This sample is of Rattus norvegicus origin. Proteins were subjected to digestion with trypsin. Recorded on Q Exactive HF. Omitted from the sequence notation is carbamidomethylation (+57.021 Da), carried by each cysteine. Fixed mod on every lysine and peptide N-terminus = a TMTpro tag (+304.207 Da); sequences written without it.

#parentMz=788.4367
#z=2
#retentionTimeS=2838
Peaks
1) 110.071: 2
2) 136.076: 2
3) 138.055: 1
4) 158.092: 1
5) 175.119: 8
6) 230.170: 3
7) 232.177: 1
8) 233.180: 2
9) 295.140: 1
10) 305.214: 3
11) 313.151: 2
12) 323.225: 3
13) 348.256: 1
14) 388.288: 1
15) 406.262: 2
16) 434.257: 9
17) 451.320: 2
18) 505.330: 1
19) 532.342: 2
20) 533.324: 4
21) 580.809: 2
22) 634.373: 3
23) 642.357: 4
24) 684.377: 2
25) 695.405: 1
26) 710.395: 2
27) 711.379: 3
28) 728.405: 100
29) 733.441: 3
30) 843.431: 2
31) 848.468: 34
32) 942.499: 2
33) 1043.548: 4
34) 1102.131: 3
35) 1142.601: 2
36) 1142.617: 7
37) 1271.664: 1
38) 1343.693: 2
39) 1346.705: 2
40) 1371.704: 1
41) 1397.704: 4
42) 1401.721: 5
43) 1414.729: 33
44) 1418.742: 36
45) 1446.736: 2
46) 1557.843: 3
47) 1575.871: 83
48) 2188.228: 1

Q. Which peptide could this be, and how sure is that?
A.
1. EVTVDPNTVAAR, probability 0.99

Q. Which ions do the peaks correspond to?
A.
m/z 175.119: y1
m/z 728.405: y7
m/z 843.431: y8
m/z 942.499: y9
m/z 1043.548: y10
m/z 1142.617: y11
m/z 434.257: b1
m/z 533.324: b2
m/z 634.373: b3
m/z 733.441: b4
m/z 848.468: b5
m/z 158.092: y1-NH3
m/z 710.395: y7-H2O
m/z 711.379: y7-NH3
m/z 1142.601: b8-H2O
m/z 406.262: a1
m/z 505.330: a2
m/z 1575.871: p
m/z 295.140: internal-PNT-H2O
m/z 313.151: internal-PNT
m/z 305.214: tag ion

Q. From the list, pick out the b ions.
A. b1, b2, b3, b4 and b5.

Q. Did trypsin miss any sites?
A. No.